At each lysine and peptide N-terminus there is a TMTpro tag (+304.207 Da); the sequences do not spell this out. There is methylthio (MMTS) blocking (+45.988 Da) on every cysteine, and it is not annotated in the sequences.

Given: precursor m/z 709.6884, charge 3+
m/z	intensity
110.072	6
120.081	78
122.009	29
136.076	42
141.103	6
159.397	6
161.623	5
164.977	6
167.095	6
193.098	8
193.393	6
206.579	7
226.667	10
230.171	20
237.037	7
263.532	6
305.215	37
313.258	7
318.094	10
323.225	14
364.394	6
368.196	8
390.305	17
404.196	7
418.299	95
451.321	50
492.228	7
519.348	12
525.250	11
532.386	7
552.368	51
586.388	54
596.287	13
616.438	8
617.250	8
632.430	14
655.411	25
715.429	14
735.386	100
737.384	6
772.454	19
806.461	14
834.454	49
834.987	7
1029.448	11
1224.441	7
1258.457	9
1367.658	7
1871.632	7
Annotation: 136.076 [immonium Y], 305.215 [intact tag], 318.094 [int(PAC)], 390.305 [a1], 418.299 [b1], 451.321 [y1], 552.368 [y2], 586.388 [b3], 715.429 [y3], 735.386 [b4], 772.454 [y4], 806.461 [a5], 834.454 [b5]
Putative peptide: LPACVVDCGTGYTK, probability 0.99
Mods: only the fixed ones
Calculated monoisotopic mass: 2126.0530 Da
Mass error: -4.5 ppm
Matched intensity: 58%
Protein: Actin-related protein 3 (ACTR3, P61158)
Residues: 5-18
Protein's organism: Homo sapiens
Precursor neutral mass: 2126.043 Da
Order not fixed by the main ion series: P2-A3, V6-T10

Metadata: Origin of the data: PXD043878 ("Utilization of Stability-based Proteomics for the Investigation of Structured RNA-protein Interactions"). The sample originates from Homo sapiens. Sample details: strain: LNCaP; material: nuclear lysate. The digesting enzyme was trypsin. Instrument: Orbitrap Exploris 480, HCD.